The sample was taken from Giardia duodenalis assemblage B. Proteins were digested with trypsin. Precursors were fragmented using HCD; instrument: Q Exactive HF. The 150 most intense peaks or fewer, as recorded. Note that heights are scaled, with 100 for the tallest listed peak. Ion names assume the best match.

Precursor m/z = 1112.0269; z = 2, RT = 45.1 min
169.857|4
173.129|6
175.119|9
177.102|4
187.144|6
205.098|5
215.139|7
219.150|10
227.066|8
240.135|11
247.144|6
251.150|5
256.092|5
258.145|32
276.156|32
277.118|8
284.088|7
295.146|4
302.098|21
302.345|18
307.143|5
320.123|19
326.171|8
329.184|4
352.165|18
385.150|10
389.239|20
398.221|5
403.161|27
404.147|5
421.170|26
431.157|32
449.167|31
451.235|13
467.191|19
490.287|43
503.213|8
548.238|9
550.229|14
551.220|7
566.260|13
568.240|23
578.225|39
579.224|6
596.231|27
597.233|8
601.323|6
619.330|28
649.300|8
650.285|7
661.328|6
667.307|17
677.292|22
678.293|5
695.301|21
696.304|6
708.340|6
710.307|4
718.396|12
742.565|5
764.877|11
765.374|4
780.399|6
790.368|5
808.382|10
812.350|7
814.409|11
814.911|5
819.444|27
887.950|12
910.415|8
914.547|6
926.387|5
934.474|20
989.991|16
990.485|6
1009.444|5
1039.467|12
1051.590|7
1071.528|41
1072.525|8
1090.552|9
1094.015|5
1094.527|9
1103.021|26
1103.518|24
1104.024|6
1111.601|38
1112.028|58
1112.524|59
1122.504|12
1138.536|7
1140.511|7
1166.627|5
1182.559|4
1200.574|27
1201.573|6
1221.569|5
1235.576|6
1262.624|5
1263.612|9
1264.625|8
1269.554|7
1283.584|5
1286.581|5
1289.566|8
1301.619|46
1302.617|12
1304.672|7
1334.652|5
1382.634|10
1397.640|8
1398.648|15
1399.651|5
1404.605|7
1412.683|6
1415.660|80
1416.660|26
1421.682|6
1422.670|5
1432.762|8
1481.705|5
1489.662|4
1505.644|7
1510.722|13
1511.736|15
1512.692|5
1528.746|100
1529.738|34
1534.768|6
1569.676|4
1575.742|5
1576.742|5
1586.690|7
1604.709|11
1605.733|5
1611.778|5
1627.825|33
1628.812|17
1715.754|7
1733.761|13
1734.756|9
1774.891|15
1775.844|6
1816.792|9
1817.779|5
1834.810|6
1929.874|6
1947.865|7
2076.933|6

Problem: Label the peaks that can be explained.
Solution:
276.156	y2 +EK
389.239	y3 +L
490.287	y4 +T
619.330	y5 +E
718.396	y6 +V
819.444	y7 +T
934.474	y8 +D
1071.528	y9 +H
1200.574	y10 +E
1301.619	y11 +T
1415.660	y12 +N
708.340	y12(2+)
1528.746	y13 +L
764.877	y13(2+)
1627.825	y14 +V
814.409	y14(2+)
1774.891	y15 +F
887.950	y15(2+)
989.991	y17(2+) +GF
302.098	b3 +EDG
449.167	b4 +F
596.231	b5 +F
695.301	b6 +V
808.382	b7 +L
1289.566	b11
1404.605	b12 +D
1505.644	b13 +T
1604.709	b14 +V
1733.761	b15 +E
1834.810	b16 +T
2076.933	b18 +LE
258.145	y2-18
601.323	y5-18
1182.559	y10-18
1397.640	y12-18
1398.648	y12-17
1510.722	y13-18
1511.736	y13-17
227.066	b2-18
284.088	b3-18
431.157	b4-18
578.225	b5-18
677.292	b6-18
790.368	b7-18
1715.754	b15-18
1816.792	b16-18
1929.874	b17-18
421.170	a4
568.240	a5
667.307	a6
1103.021	precursor-18(2+)
1112.028	precursor(2+)
177.102	GF-28 internal
187.144	TL-28 internal
205.098	GF internal
215.139	TL internal
219.150	FV-28 internal
247.144	FV internal
295.146	FF internal
320.123	DGF internal
352.165	GFF internal
451.235	GFFV internal
467.191	DGFF internal
579.224	b5-18 iso1
597.233	b5 iso1
678.293	b6-18 iso1
696.304	b6 iso1
765.374	y13(2+) iso1
814.911	y14(2+) iso1
990.485	y17(2+) iso1
1072.525	y9 iso1
1103.518	precursor-18(2+) iso1
1104.024	precursor-18(2+) iso2
1112.524	precursor(2+) iso1
1201.573	y10 iso1
1302.617	y11 iso1
1399.651	y12-17 iso1
1416.660	y12 iso1
1529.738	y13 iso1
1734.756	b15 iso1

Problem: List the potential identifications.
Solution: EDGFFVLNTEHDTVETLEK - 99%